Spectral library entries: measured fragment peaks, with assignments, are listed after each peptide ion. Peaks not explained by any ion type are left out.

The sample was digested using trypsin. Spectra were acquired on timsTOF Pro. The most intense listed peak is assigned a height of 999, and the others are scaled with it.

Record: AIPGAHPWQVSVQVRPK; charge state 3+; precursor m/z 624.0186
x 363.176; i 213; label int(PGAH)
x 400.268; i 58; label y(3)
x 412.198; i 107; label int(PWQ)
x 460.228; i 73; label int(PGAHP)
x 499.332; i 197; label y(4)
x 562.642; i 66; label y(15)^3
x 610.363; i 52; label y(5)-17
x 627.391; i 444; label y(5)
x 646.306; i 224; label int(PGAHPW)
x 662.375; i 38; label y(11)^2
x 726.458; i 334; label y(6)
x 795.482; i 46; label y(7)-18
x 813.490; i 806; label y(7)
x 912.558; i 368; label y(8)
x 1040.617; i 168; label y(9)
x 1226.695; i 144; label y(10)
x 1306.726; i 42; label y(11)-17
x 1323.750; i 332; label y(11)
x 1685.917; i 999; label y(15)
Match probability: 99%